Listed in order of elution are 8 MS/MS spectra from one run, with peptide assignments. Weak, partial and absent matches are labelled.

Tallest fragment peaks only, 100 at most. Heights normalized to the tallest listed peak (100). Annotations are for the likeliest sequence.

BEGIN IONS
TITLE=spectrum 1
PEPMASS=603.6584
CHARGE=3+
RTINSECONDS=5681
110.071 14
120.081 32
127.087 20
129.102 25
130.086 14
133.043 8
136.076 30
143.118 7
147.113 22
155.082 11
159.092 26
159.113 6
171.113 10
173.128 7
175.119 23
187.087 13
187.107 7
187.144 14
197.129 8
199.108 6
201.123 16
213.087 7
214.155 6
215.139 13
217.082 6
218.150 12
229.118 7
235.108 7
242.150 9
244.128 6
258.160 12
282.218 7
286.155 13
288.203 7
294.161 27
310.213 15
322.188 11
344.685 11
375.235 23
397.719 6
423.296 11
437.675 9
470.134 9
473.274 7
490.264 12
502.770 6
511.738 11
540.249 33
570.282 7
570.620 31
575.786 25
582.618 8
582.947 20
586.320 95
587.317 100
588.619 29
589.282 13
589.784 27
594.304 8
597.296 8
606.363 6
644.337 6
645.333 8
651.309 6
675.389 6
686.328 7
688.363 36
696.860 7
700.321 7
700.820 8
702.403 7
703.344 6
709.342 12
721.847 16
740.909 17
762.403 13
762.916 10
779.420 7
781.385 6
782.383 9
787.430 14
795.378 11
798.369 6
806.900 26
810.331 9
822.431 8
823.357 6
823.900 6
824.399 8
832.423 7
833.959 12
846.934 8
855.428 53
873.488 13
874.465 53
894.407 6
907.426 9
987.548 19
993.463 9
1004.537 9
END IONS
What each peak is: {"175.119": "y1 +R", "288.203": "y2 +I", "375.235": "y3 +S", "490.264": "y4 +D", "587.317": "y5 +P", "294.161": "y5(2+)", "688.363": "y6 +T", "344.685": "y6(2+)", "787.430": "y7 +V", "874.465": "y8 +S", "987.548": "y9 +I", "286.155": "b2 +VW", "709.342": "b5 +K[Carbamyl]DH", "822.431": "b6 +L", "570.282": "y5-NH3", "846.934": "y14-NH3(2+)", "1004.537": "b8-H2O", "502.770": "b8-H2O(2+)", "258.160": "a2", "110.071": "immonium H", "159.092": "immonium W"}
Assignment: VWK[Carbamyl]DHLISVTPDSIR
Certainty: probable
Theoretical neutral mass: 1807.9581 Da
Precursor error: -2.6 ppm
Species: Homo sapiens

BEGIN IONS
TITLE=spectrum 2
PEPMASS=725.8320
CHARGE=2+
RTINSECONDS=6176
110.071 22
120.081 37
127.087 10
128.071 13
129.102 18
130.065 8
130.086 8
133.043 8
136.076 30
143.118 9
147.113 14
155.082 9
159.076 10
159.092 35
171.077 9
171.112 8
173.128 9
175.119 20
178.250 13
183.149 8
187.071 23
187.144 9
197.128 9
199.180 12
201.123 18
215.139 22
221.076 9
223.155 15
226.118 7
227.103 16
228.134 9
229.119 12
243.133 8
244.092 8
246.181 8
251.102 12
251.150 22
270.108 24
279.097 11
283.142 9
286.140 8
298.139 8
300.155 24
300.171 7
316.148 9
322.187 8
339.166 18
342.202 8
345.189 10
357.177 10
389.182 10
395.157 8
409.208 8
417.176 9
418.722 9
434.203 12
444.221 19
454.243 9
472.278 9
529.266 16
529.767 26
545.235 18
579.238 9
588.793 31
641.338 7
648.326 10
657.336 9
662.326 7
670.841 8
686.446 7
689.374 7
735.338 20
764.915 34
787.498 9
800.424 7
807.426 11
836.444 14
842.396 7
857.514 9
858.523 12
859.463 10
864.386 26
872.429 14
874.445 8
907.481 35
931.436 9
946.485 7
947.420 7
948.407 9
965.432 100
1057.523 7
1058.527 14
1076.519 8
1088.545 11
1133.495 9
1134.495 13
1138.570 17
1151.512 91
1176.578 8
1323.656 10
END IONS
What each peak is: {"221.076": "y2 +SD", "579.238": "y5 +PFN", "735.338": "y6 +R", "864.386": "y7 +E", "965.432": "y8 +T", "1151.512": "y9 +W", "187.071": "b2 +DA", "300.155": "b3 +I", "872.429": "b7", "947.420": "y8-H2O", "948.407": "y8-NH3", "1133.495": "y9-H2O", "1134.495": "y9-NH3", "159.076": "a2", "417.176": "internal-WTE", "120.081": "immonium F", "159.092": "immonium W"}
Assignment: DAIWTERPFNSD
Certainty: secure
Theoretical neutral mass: 1449.6525 Da
Precursor error: -2.1 ppm
Species: Homo sapiens
Cleavage: one end was not made by the enzyme

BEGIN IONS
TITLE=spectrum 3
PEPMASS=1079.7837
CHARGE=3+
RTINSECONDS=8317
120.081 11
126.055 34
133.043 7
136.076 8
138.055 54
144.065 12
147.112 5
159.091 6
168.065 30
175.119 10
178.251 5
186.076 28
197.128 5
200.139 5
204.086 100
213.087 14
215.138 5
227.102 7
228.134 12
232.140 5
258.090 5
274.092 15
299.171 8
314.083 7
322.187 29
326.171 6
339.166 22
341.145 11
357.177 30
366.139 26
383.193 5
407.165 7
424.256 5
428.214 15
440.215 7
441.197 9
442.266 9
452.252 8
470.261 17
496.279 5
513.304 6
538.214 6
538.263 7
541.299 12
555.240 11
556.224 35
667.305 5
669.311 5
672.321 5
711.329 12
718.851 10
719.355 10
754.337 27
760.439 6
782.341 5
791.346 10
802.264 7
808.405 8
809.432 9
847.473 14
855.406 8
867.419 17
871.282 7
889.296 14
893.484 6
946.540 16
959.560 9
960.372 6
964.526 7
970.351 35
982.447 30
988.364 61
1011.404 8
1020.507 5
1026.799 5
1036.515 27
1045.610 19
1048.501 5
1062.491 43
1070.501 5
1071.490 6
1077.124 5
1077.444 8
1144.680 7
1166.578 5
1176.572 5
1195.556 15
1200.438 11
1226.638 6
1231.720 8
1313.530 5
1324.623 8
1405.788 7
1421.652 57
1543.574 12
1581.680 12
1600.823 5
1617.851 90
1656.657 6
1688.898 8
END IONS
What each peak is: {"175.119": "y1 +R", "322.187": "y2 +F", "538.263": "y4 +TD", "667.305": "y5 +E", "754.337": "y6 +S", "867.419": "y7 +I", "982.447": "y8 +D", "1195.556": "y10 +NV", "1421.652": "y12 +PE", "711.329": "y12(2+)", "1581.680": "y13 +C[Carbamidomethyl]", "791.346": "y13(2+)", "802.264": "b6", "889.296": "b7 +S", "988.364": "b8 +V", "1200.438": "b10 +PD", "1313.530": "b11 +I", "1543.574": "b13 +DD", "1656.657": "b14 +I", "782.341": "y13-H2O(2+)", "871.282": "b7-H2O", "970.351": "b8-H2O", "960.372": "a8", "326.171": "internal-PDI", "341.145": "internal-PEN", "440.215": "internal-PENV", "441.197": "internal-PDID", "555.240": "internal-PENVD", "556.224": "internal-PDIDD", "669.311": "internal-PDIDDI", "120.081": "immonium F", "133.043": "immonium C(cam)"}
Assignment: DDFDH[Carbamidomethyl]DSVPDIDDIC[Carbamidomethyl]PENVDISETDFR
Certainty: uncertain
Alternative assignments: [Carbamidomethyl]-DDFDHDSVPDIDDIC[Carbamidomethyl]PENVDISETDFR (outside chance)
The peaks do not settle the modification site.

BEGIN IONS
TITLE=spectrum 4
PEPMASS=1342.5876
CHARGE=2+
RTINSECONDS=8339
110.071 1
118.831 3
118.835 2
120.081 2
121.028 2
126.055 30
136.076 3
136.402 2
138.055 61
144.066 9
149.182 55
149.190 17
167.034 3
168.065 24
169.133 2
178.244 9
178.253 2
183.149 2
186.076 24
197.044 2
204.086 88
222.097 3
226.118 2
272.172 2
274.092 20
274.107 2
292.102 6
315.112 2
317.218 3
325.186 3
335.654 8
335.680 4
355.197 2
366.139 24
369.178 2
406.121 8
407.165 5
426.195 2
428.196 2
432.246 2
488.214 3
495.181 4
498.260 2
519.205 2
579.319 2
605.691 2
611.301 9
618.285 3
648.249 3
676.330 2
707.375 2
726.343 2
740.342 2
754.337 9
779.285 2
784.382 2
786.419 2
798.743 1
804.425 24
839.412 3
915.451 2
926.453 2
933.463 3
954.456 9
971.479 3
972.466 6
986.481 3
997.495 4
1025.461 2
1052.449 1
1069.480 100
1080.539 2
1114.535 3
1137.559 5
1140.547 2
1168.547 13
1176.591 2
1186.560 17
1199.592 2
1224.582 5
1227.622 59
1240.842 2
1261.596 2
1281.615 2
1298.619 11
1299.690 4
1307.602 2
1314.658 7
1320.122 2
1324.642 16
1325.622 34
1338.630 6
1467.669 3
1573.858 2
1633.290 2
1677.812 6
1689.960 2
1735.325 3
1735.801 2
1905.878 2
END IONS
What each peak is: {"317.218": "y3 +GLK", "432.246": "y4 +D", "579.319": "y5 +F", "707.375": "y7 +GA", "804.425": "y8 +P", "933.463": "y9 +E", "1080.539": "y10 +F", "1137.559": "y11 +G", "1224.582": "y12 +S", "1338.630": "y13 +N", "1467.669": "y14 +E", "1677.812": "y16 +PL", "839.412": "y16(2+)", "1905.878": "y19 +GGN", "406.121": "b3 +MNC[Carbamidomethyl]", "519.205": "b4 +I", "648.249": "b5 +E", "779.285": "b6 +M", "786.419": "y8-H2O", "915.451": "y9-H2O", "120.081": "immonium F"}
Assignment: MNC[Carbamidomethyl]IEMGGNPLENSGFEPGAFDGLK
Certainty: probable
Theoretical neutral mass: 2683.1717 Da
Precursor error: -4.1 ppm
Species: Homo sapiens
Cleavage: one end was not made by the enzyme

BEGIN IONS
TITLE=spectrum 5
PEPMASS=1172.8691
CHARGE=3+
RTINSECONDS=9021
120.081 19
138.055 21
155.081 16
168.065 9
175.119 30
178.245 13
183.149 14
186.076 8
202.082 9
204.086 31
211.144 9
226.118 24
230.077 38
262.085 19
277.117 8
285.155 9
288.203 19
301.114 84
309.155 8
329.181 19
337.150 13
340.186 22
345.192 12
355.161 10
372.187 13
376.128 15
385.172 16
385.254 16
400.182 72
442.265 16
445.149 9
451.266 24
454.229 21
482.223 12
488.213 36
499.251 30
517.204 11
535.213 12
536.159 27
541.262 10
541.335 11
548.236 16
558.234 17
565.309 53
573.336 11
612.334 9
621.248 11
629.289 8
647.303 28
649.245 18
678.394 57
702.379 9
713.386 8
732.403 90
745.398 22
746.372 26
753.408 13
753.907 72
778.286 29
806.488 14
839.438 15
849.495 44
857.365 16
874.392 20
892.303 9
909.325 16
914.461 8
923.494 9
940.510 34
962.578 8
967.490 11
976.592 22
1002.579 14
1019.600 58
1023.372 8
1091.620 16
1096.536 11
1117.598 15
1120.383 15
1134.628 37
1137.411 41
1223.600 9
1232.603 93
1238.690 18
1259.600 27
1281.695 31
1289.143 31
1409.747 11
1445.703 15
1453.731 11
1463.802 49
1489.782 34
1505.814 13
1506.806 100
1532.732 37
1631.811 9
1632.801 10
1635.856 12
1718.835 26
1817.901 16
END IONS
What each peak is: {"175.119": "y1 +R", "288.203": "y2 +L", "451.266": "y3 +Y", "565.309": "y4 +N", "678.394": "y5 +L", "849.495": "y6 +K[Carbamyl]", "962.578": "y7 +L", "1019.600": "y8 +G", "1134.628": "y9 +D", "1281.695": "y10 +F", "1409.747": "y12 +GA", "1506.806": "y13 +P", "753.907": "y13(2+)", "1635.856": "y14 +E", "262.085": "b2 +NM[Oxidation]", "376.128": "b3 +N", "536.159": "b4 +C[Carbamidomethyl]", "649.245": "b5 +I", "778.286": "b6 +E", "909.325": "b7 +M", "1023.372": "b9 +GG", "1137.411": "b10 +N", "1002.579": "y8-NH3", "1117.598": "y9-NH3", "1489.782": "y13-NH3", "745.398": "y13-NH3(2+)", "892.303": "b7-NH3", "1120.383": "b10-NH3", "621.248": "a5", "226.118": "internal-PGA", "340.186": "internal-PLE", "355.161": "internal-EPGA", "454.229": "internal-NPLE", "488.213": "internal-PGAFD", "517.204": "internal-NC[Carbamidomethyl]IE", "541.262": "internal-PLENS", "120.081": "immonium F"}
Assignment: NM[Oxidation]NC[Carbamidomethyl]IEMGGNPLENSGFEPGAFDGLK[Carbamyl]LNYLR
Certainty: probable
Theoretical neutral mass: 3515.5908 Da
Precursor error: -1.5 ppm
Species: Homo sapiens

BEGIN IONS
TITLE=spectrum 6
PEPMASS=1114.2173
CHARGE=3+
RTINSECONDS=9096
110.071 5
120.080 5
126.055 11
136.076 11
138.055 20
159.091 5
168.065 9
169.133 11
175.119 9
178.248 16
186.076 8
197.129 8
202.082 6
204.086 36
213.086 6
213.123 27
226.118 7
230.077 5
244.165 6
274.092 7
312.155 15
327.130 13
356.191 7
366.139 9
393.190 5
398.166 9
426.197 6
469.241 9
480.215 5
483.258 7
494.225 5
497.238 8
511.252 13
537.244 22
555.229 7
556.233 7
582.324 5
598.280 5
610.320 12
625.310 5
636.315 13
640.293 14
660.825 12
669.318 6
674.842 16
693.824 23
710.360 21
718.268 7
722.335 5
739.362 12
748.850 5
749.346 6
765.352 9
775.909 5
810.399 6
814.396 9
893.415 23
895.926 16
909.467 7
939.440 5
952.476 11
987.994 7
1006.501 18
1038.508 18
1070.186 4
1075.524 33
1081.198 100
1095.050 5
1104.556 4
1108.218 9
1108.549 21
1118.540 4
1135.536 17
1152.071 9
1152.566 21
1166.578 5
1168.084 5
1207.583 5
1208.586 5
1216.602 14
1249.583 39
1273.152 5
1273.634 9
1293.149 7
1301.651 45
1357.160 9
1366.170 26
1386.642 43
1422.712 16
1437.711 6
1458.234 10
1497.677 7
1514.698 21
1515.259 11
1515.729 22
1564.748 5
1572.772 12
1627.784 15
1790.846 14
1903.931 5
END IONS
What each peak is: {"175.119": "y1 +R", "393.190": "y3 +SM", "537.244": "y5 +GS", "636.315": "y6 +V", "765.352": "y7 +E", "893.415": "y8 +Q", "1006.501": "y9 +I", "1135.536": "y10 +E", "1249.583": "y11 +N", "1386.642": "y12 +H", "693.824": "y12(2+)", "1514.698": "y13 +Q", "1627.784": "y14 +L", "814.396": "y14(2+)", "1790.846": "y15 +Y", "895.926": "y15(2+)", "1903.931": "y16 +L", "952.476": "y16(2+)", "987.994": "y17(2+) +A", "1095.050": "y19(2+) +LT", "1152.071": "y20(2+) +N", "1216.602": "y21(2+) +E", "1273.152": "y22(2+) +L", "1301.651": "y23(2+) +G", "1366.170": "y24(2+) +E", "1422.712": "y25(2+) +L", "1458.234": "y26(2+) +A", "1515.259": "y27(2+) +N", "1572.772": "y28(2+) +N[Deamidated]", "1081.198": "y29(3+) +P", "197.129": "b2 +VP", "312.155": "b3 +N[Deamidated]", "426.197": "b4 +N", "497.238": "b5 +A", "610.320": "b6 +L", "739.362": "b7 +E", "909.467": "b9 +GL", "1038.508": "b10 +E", "1152.566": "b11 +N", "1437.711": "b14 +LTA", "1168.084": "b21(2+)", "1497.677": "y13-NH3", "748.850": "y13-H2O(2+)", "749.346": "y13-NH3(2+)", "1207.583": "y21-H2O(2+)", "1293.149": "y23-NH3(2+)", "1357.160": "y24-H2O(2+)", "722.335": "b7-NH3", "169.133": "a2", "469.241": "a5", "582.324": "a6", "1108.218": "precursor-H2O(3+)", "1108.549": "precursor-NH3(3+)", "202.082": "internal-N[Deamidated]N-CO", "213.086": "internal-PN[Deamidated]", "230.077": "internal-N[Deamidated]N", "327.130": "internal-PN[Deamidated]N", "398.166": "internal-PN[Deamidated]NA", "511.252": "internal-PN[Deamidated]NAL", "640.293": "internal-PN[Deamidated]NALE", "110.071": "immonium H", "136.076": "immonium Y"}
Assignment: VPN[Deamidated]NALEGLENLTALYLQHNEIQEVGSSMR
Certainty: probable
Alternative assignments: VPNN[Deamidated]ALEGLENLTALYLQHNEIQEVGSSMR (outside chance)
The peaks do not settle the modification site.
Theoretical neutral mass: 3339.6405 Da
Precursor error: -3.1 ppm
Species: Homo sapiens

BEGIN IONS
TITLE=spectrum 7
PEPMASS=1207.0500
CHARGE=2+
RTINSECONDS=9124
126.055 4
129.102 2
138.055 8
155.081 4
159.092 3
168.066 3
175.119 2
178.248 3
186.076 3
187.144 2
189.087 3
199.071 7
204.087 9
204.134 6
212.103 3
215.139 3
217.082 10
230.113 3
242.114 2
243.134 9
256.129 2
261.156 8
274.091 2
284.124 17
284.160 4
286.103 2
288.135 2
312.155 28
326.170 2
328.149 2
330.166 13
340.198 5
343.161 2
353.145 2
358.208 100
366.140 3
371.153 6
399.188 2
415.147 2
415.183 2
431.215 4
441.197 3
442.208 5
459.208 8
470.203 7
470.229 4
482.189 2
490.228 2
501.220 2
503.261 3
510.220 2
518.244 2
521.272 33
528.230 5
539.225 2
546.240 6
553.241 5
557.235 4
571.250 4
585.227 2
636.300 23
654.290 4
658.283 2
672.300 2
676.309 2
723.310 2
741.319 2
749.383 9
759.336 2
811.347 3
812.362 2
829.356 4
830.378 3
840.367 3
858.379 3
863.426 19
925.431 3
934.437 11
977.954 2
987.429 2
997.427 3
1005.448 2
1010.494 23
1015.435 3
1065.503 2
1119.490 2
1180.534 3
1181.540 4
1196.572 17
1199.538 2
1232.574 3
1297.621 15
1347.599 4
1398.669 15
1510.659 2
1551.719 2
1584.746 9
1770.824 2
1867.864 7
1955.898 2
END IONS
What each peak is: {"204.134": "y2 +GK", "261.156": "y3 +G", "358.208": "y4 +P", "521.272": "y5 +Y", "636.300": "y6 +D", "749.383": "y7 +I", "863.426": "y8 +N", "1010.494": "y9 +F", "1196.572": "y10 +W", "1297.621": "y11 +T", "1398.669": "y12 +T", "1584.746": "y13 +W", "1770.824": "y15 +GE", "1867.864": "y16 +P", "934.437": "y16(2+)", "977.954": "y17(2+) +S", "217.082": "b2 +DT", "330.166": "b3 +L", "459.208": "b4 +E", "546.240": "b5 +S", "829.356": "b8 +PGE", "1015.435": "b9 +W", "129.102": "y1-H2O", "340.198": "y4-H2O", "925.431": "y16-H2O(2+)", "199.071": "b2-H2O", "312.155": "b3-H2O", "441.197": "b4-H2O", "528.230": "b5-H2O", "811.347": "b8-H2O", "997.427": "b9-H2O", "189.087": "a2", "431.215": "a4", "518.244": "a5", "155.081": "internal-PG", "187.144": "internal-TL-CO", "212.103": "internal-PGG", "215.139": "internal-TL", "242.114": "internal-SPG", "243.134": "internal-LE", "284.124": "internal-PGE", "288.135": "internal-WT", "343.161": "internal-NID", "371.153": "internal-ESPG", "470.203": "internal-PGEW", "490.228": "internal-FNID", "571.250": "internal-PGEWT", "672.300": "internal-PGEWTT", "159.092": "immonium W"}
Assignment: DTLESPGEWTTWFNIDYPGGK
Certainty: secure
Theoretical neutral mass: 2412.0910 Da
Precursor error: -2.3 ppm
Species: Homo sapiens
Cleavage: one end was not made by the enzyme

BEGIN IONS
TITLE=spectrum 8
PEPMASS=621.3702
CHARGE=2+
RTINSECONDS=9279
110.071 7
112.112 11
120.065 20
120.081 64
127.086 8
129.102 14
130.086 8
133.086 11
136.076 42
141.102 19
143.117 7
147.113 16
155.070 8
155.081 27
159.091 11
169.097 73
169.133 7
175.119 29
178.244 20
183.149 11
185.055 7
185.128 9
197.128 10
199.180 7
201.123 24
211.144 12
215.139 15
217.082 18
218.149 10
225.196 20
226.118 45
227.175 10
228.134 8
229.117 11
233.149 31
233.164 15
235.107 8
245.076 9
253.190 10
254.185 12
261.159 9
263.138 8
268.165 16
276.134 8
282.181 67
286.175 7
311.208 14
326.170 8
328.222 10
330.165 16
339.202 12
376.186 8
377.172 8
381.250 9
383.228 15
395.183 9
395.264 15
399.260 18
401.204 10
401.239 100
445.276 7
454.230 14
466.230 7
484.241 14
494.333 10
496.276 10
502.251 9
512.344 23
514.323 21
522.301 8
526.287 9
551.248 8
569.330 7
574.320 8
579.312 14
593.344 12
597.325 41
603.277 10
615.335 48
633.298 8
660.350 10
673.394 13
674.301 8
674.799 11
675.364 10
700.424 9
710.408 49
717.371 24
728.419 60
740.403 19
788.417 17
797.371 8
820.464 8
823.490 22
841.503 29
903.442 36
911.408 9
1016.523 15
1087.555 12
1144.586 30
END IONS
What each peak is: {"120.065": "y1 +T", "233.149": "y2 +I", "401.239": "y4 +PA", "514.323": "y5 +I", "217.082": "b2 +TD", "330.165": "b3 +I", "401.204": "b4 +A", "502.251": "b5 +T", "615.335": "b6 +L", "728.419": "b7 +L", "841.503": "b8 +I", "215.139": "y2-H2O", "286.175": "y3-H2O", "383.228": "y4-H2O", "484.241": "b5-H2O", "597.325": "b6-H2O", "710.408": "b7-H2O", "823.490": "b8-H2O", "700.424": "a7", "282.181": "internal-IPA", "328.222": "internal-TLL", "395.264": "internal-LIPA", "399.260": "internal-IATL"}
Assignment: TDIATLLIPAIT
Certainty: secure
Theoretical neutral mass: 1240.7279 Da
Precursor error: -1.6 ppm
Species: Homo sapiens
Cleavage: one end was not made by the enzyme

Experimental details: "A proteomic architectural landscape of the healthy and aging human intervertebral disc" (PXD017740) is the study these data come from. Species sampled: Homo sapiens. For digestion, trypsin was used. Mass spectrometer: Orbitrap Fusion Lumos. Fragmentation method: HCD.